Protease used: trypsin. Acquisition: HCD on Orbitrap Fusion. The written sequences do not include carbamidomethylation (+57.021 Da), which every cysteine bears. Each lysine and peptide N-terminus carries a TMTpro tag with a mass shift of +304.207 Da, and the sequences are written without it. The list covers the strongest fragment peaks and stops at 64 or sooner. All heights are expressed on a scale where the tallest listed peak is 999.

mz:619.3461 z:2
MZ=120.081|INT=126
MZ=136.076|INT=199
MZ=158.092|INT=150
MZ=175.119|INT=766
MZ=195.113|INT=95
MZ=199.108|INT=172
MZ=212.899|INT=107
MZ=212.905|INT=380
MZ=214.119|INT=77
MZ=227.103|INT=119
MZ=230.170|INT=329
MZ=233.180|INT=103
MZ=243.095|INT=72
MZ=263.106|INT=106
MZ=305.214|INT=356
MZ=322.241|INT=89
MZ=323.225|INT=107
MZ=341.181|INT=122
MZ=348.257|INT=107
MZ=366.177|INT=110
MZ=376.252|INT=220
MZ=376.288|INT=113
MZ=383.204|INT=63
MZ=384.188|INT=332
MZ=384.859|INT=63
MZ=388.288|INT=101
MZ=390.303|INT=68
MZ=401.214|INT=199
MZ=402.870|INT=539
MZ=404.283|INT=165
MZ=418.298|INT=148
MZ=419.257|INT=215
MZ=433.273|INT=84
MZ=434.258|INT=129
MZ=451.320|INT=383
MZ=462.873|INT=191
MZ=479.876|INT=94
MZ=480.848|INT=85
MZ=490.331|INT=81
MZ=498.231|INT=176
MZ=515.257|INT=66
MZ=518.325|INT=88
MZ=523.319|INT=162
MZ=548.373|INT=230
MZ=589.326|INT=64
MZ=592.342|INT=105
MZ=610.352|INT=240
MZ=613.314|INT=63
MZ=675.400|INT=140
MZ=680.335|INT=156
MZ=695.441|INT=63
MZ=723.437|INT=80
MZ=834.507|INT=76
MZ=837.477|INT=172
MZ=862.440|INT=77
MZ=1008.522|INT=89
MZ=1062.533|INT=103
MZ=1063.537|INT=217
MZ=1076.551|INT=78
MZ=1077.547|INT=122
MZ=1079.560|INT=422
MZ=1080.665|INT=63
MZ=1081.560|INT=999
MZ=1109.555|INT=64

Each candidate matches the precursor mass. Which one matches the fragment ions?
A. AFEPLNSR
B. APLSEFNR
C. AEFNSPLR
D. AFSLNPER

AFSLNPER, listed as D. b and y ions matched to peaks: 4 for A, 4 for B, 3 for C and 9 for D.

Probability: 99%
Annotated peaks:
- 175.119: y1 +R
- 401.214: y3 +PE
- 515.257: y4 +N
- 862.440: y7 +FSL
- 376.252: b1 +A
- 523.319: b2 +F
- 610.352: b3 +S
- 723.437: b4 +L
- 837.477: b5 +N
- 158.092: y1-NH3
- 383.204: y3-H2O
- 384.188: y3-NH3
- 498.231: y4-NH3
- 592.342: b3-H2O
- 348.257: a1
- 695.441: a4
- 120.081: immonium F
- 305.214: tag ion